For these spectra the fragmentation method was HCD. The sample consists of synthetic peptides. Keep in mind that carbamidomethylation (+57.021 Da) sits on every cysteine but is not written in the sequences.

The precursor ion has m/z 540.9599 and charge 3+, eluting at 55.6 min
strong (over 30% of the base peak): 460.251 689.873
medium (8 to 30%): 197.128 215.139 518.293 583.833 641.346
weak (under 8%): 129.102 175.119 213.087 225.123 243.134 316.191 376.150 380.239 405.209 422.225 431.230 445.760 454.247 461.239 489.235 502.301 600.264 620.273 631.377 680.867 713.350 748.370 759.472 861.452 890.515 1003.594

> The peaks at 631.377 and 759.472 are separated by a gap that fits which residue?
gap=128.095; residue=lysine (K); residue mass=128.095

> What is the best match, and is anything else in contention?
ELPDYLMKILTER
Chance of being right: 0.99

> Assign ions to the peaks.
175.119 y1 | 213.087 internal-PD | 215.139 a2 | 225.123 b2-18 | 243.134 b2 | 316.191 y5(2+) | 376.150 internal-PDY | 380.239 y6(2+) | 405.209 y3 | 445.760 y7(2+) | 460.251 y11(3+) | 489.235 internal-LPDY | 502.301 y8(2+) | 518.293 y4 | 583.833 y9(2+) | 600.264 b5-18 | 620.273 internal-PDYLM | 631.377 y5 | 641.346 y10(2+) | 680.867 y11-18(2+) | 689.873 y11(2+) | 713.350 b6-18 | 748.370 internal-PDYLMK | 759.472 y6 | 890.515 y7 | 1003.594 y8